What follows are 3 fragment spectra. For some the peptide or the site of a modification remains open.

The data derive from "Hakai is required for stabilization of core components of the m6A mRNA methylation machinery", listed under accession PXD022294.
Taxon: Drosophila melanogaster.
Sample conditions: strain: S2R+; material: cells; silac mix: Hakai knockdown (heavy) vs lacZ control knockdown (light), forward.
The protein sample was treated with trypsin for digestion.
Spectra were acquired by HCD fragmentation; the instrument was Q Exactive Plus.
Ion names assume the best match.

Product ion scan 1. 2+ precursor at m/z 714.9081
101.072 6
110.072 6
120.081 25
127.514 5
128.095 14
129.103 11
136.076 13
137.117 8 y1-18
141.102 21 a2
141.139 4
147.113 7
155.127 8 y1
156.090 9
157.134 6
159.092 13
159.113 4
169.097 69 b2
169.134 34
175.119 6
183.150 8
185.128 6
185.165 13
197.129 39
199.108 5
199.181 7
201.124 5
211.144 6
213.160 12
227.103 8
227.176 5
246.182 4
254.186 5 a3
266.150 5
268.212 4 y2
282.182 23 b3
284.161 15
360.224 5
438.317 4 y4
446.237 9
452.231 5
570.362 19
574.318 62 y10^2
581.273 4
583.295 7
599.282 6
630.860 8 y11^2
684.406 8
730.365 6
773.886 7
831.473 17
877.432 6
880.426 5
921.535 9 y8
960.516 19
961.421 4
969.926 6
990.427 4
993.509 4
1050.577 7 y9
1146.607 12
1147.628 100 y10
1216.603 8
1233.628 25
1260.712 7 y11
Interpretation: APIPEC(nem)LAAGLLK(+8)
Match probability: 0.99
Next best: none close

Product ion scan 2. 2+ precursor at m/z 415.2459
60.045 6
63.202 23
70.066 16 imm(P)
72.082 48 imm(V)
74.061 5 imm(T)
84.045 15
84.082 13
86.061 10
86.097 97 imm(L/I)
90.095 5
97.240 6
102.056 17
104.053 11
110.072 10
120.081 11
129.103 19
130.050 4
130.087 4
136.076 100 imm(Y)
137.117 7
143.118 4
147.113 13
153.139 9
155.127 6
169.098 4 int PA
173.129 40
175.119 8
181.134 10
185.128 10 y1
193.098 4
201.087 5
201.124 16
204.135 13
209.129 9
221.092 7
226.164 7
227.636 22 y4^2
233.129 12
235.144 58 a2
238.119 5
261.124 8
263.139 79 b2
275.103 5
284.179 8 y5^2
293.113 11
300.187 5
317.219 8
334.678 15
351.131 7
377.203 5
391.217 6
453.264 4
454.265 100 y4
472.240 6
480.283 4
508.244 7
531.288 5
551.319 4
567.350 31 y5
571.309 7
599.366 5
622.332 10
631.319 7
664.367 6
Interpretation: VYIPATR(+10)
Match probability: 0.75
Next best: none close

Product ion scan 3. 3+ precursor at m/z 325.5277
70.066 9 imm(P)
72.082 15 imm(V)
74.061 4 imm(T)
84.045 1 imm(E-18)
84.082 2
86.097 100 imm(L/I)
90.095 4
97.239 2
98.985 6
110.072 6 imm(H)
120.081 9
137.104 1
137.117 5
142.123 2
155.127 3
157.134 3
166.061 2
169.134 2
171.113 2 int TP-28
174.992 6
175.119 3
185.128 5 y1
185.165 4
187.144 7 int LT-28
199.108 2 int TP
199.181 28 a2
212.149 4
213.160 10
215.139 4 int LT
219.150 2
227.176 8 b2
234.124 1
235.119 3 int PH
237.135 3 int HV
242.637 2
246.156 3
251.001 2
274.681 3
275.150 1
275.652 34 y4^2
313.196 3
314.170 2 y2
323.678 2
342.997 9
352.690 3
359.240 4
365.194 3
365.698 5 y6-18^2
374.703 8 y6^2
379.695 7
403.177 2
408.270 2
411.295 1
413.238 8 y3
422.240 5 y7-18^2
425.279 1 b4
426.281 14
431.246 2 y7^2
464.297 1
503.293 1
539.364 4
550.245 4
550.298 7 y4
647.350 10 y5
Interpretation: LLTPHVER(+10)
Match probability: 0.99
Next best: none close